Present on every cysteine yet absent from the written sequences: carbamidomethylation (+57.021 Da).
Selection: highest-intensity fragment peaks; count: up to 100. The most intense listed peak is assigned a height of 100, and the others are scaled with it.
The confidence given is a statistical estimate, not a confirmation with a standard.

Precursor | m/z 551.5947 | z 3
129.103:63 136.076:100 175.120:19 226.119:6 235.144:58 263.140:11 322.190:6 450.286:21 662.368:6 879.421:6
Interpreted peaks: 450.286 is y3 +FRK, 662.368 is y5 +PD, 879.421 is y7 +GC, 263.140 is b2 +YV, 129.103 is y1-H2O, 235.144 is a2, 136.076 is Y immonium
Match: YVVAM(ox)GHGCPDFRK
P(correct): 0.90
Molecular formula: C72H109N21O20S2 | Monoisotopic mass: 1651.7599 Da | Error: +1.4 ppm | Observed mass: 1651.762 Da | Order not shown by the fragments: Y1-V2, V3-H7, G8-C9, P10-D11, F12-K14

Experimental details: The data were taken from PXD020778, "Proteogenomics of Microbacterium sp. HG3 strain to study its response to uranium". The sample under study is from Microbacterium sp. Conditions of this sample: strain: HG3. For digestion, trypsin was used. Which instrument? Q Exactive HF.